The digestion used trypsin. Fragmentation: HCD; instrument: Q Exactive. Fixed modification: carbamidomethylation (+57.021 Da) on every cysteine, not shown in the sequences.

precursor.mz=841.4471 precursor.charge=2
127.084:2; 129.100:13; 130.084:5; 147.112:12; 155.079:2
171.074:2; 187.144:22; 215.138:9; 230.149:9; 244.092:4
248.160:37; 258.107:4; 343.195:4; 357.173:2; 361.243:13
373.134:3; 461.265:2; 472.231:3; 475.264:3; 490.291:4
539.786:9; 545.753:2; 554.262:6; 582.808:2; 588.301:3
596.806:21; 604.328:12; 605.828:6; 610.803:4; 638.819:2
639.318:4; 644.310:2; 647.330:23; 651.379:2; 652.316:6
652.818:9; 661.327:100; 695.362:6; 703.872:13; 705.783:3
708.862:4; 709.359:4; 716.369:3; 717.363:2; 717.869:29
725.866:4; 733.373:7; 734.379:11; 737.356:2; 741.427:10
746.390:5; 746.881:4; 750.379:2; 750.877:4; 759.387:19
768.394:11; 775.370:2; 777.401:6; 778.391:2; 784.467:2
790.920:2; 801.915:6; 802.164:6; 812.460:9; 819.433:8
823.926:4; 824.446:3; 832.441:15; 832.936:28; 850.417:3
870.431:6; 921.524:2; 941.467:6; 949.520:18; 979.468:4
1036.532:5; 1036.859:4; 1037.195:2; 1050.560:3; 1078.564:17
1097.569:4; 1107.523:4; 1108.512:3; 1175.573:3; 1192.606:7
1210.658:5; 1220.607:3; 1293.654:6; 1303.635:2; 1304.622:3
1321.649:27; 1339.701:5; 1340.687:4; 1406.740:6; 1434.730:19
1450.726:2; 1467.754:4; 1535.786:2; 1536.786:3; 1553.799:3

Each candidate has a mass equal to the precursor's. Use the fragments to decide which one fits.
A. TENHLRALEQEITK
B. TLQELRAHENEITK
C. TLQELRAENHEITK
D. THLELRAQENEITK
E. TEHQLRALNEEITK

Candidate B.

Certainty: 99%
Interpreted peaks:
130.084  y1-NH3
147.112  y1
187.144  a2
215.138  b2
230.149  y2-H2O
244.092  internal-EN
248.160  y2
258.107  internal-QE
343.195  b3
361.243  y3
373.134  internal-ENE
475.264  b8²⁺
490.291  y4
539.786  b9²⁺
596.806  b10²⁺
604.328  y5
605.828  y10²⁺
652.316  b11-H2O²⁺
652.818  b11-NH3²⁺
661.327  b11²⁺
708.862  b12-H2O²⁺
709.359  b12-NH3²⁺
717.869  b12²⁺
725.866  y12-NH3²⁺
733.373  y6
734.379  y12²⁺
741.427  b6
759.387  b13-H2O²⁺
768.394  b13²⁺
784.467  a7
790.920  y13²⁺
812.460  b7
832.441  precursor-H2O²⁺
832.936  precursor-NH3²⁺
870.431  y7
921.524  a8
941.467  y8
949.520  b8
1050.560  a9
1078.564  b9
1097.569  y9
1175.573  b10-NH3
1192.606  b10
1210.658  y10
1293.654  a11
1303.635  b11-H2O
1304.622  b11-NH3
1321.649  b11
1339.701  y11
1406.740  a12
1434.730  b12
1450.726  y12-NH3
1467.754  y12
1535.786  b13
1536.786  b13 M+1